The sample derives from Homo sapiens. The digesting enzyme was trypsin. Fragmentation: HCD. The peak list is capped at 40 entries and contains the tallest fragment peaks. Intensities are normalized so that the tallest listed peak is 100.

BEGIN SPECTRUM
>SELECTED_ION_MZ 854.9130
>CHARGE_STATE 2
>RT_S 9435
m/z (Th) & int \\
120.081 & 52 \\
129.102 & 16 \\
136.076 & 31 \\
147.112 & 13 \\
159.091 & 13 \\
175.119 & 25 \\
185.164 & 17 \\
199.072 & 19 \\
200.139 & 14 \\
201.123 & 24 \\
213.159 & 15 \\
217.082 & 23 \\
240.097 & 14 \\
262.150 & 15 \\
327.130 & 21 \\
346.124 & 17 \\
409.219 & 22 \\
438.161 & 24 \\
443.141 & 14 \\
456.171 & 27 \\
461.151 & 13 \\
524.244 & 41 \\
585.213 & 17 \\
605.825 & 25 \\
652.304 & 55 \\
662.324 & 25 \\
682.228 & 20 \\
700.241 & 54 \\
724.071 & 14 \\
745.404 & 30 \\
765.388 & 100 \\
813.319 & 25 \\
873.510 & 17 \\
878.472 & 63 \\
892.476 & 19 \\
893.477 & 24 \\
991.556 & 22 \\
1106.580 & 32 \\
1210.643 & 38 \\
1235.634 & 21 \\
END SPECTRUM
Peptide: QQSEEDLLLQDFSR picked at isotope +1 - 90%
Formula: C72H114N20O28 | Matched intensity: 63% | Protein: Translocon-associated protein subunit gamma (SSR3, Q9UNL2) | Location: 9-22
Explained peaks: 120.081 = immonium F | 175.119 = y1+ | 199.072 = internal SE-H2O | 217.082 = internal SE | 240.097 = b2-NH3+ | 262.150 = y2+ | 327.130 = b3-NH3+ | 346.124 = internal SEE | 409.219 = y3+ | 456.171 = b4-NH3+ | 461.151 = internal SEED | 524.244 = y4+ | 585.213 = b5-NH3+ | 652.304 = y5+ | 700.241 = b6-NH3+ | 765.388 = y6+ | 813.319 = b7-NH3+ | 878.472 = y7+ | 991.556 = y8+ | 1106.580 = y9+ | 1235.634 = y10+